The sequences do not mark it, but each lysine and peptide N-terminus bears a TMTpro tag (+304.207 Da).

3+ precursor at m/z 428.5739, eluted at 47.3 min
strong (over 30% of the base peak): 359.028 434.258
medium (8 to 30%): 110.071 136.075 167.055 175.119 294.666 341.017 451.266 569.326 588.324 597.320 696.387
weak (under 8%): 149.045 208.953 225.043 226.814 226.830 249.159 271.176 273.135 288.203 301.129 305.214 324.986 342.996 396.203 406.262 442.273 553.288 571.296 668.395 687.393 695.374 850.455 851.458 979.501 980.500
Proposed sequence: EYVHYIR
Confidence: favoured
Other possibilities: EYVHYLR, outside chance
Fragment assignments, assuming the first: imm. H = 110.071; imm. Y = 136.075; y(1) = 175.119; y(2)-NH3 = 271.176; int HY-CO = 273.135; y(2) = 288.203; y(4)²⁺ = 294.666; int HY = 301.129; cleaved tag = 305.214; a(1) = 406.262; b(1) = 434.258; y(3) = 451.266; a(2) = 569.326; y(4)-NH3 = 571.296; y(4) = 588.324; b(2) = 597.320; a(3) = 668.395; y(5) = 687.393; b(3) = 696.387; y(6) = 850.455; y(6) isotope = 851.458

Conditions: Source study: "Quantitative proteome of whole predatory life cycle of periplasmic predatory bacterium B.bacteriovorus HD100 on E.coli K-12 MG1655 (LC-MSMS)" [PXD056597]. Source organism: Bdellovibrio bacteriovorus HD100. Experimental condition: strain: HD100 and K-12 MG1655; material: cell pellet; genotype: wild type; medium: Ca/HEPES buffer. Proteins were digested with trypsin. Data were collected on Orbitrap Fusion Lumos.